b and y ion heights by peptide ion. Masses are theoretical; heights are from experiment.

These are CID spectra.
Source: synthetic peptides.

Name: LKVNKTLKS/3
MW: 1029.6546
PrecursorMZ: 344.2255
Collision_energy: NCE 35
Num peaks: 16
106.050 2 y1
224.642 12 y4(2+)
234.145 3 y2
242.186 13 b2
288.689 2 y5(2+)
292.200 12 b5(2+)
347.229 3 y3
395.245 100 y7(2+)
399.266 3 b7(2+)
448.277 15 y4
455.298 4 b4
459.293 56 y8(2+)
463.313 26 b8(2+)
576.372 2 y5
583.393 12 b5
684.440 3 b6

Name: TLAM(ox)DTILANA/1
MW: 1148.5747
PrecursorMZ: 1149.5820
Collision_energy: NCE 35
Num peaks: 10
501.303 2 y5
548.238 15 b5
602.351 2 y6
649.286 2 b6
762.370 74 b7
864.413 11 y8
875.454 64 b8
935.450 9 y9
946.491 100 b9
1060.534 68 b10

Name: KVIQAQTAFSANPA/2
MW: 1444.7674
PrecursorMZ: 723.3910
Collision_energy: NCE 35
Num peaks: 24
301.151 9 y3
341.255 4 b3
372.188 2 y4
459.220 11 y5
469.313 3 b4
537.801 4 b10(2+)
540.350 6 b5
573.319 4 b11(2+)
606.288 19 y6
630.341 27 b12(2+)
668.409 12 b6
677.325 6 y7
678.867 20 b13(2+)
769.457 7 b7
778.373 8 y8
840.494 23 b8
906.432 5 y9
977.469 5 y10
987.562 40 b9
1074.594 7 b10
1105.527 6 y11
1145.631 22 b11
1218.611 3 y12
1259.674 100 b12

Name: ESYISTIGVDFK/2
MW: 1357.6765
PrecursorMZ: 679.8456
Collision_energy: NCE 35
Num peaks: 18
294.181 12 y2
380.145 9 b3
409.208 34 y3
490.277 2 y9(2+)
493.229 9 b4
508.277 12 y4
565.298 75 y5
571.808 7 y10(2+)
580.261 5 b5
615.324 8 y11(2+)
779.430 27 y7
794.393 7 b7
851.415 3 b8
866.462 100 y8
950.483 7 b9
979.546 17 y9
1065.510 3 b10
1142.609 6 y10

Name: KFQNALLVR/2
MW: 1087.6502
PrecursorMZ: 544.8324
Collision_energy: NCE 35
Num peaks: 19
175.119 11 y1
274.187 18 y2
276.171 12 b2
286.200 2 y5(2+)
343.221 2 y6(2+)
387.271 17 y3
404.229 8 b3
457.777 3 b8(2+)
480.785 9 y8(2+)
500.355 26 y4
518.272 5 b4
571.393 21 y5
589.309 3 b5
685.436 50 y6
702.393 5 b6
813.494 85 y7
815.477 17 b7
914.546 12 b8
960.562 100 y8

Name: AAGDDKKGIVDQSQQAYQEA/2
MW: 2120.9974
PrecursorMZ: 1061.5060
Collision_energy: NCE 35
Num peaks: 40
315.130 1 b4
347.156 3 y3
430.157 8 b5
510.219 7 y4
558.252 10 b6
581.257 4 y5
643.323 2 b13(2+)
686.347 21 b7
707.352 5 b14(2+)
709.315 11 y6
743.368 6 b8
771.381 11 b15(2+)
782.884 6 y14(2+)
806.900 10 b16(2+)
837.374 10 y7
846.931 100 y15(2+)
856.452 45 b9
888.432 25 b17(2+)
904.445 60 y16(2+)
924.406 12 y8
952.461 50 b18(2+)
955.521 65 b10
961.958 8 y17(2+)
990.469 36 y18(2+)
1016.982 100 b19(2+)
1025.987 16 y19(2+)
1052.464 45 y9
1070.548 47 b11
1167.491 9 y10
1198.606 20 b12
1266.560 8 y11
1285.638 10 b13
1379.644 2 y12
1413.697 19 b14
1436.665 9 y13
1541.755 18 b15
1564.760 10 y14
1612.792 13 b16
1692.855 5 y15
1775.856 15 b17

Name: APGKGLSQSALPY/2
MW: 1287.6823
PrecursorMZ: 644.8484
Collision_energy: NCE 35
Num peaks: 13
279.134 53 y2
392.218 4 y3
505.785 3 b11(2+)
524.319 5 b6
554.311 4 b12(2+)
560.803 1 y11(2+)
609.330 4 y12(2+)
611.351 2 b7
739.410 3 b8
765.378 3 y7
826.442 2 b9
897.479 8 b10
1010.563 100 b11

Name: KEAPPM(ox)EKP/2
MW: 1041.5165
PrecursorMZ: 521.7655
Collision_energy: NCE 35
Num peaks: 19
244.166 12 y2
258.145 25 b2
260.625 1 y4(2+)
309.152 3 y5(2+)
329.182 51 b3
335.665 7 b6(2+)
357.678 2 y6(2+)
373.208 10 y3
400.186 2 b7(2+)
426.235 22 b4
457.718 12 y8(2+)
464.234 38 b8(2+)
617.296 15 y5
670.323 45 b6
714.349 52 y6
785.386 52 y7
799.365 100 b7
914.429 42 y8
927.460 84 b8

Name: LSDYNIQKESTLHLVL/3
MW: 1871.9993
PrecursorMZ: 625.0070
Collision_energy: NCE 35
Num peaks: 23
201.123 2 b2
479.214 1 b4
481.313 3 y4
520.311 4 y9(2+)
546.272 5 b9(2+)
584.340 3 y10(2+)
589.788 4 b10(2+)
593.257 5 b5
594.397 3 y5
640.882 2 y11(2+)
695.445 3 y6
696.854 2 b12(2+)
697.904 3 y12(2+)
706.341 2 b6
765.383 9 b13(2+)
779.435 7 y13(2+)
782.477 4 y7
821.925 31 b14(2+)
834.399 2 b7
836.949 45 y14(2+)
871.460 100 b15(2+)
880.465 27 y15(2+)
962.494 1 b8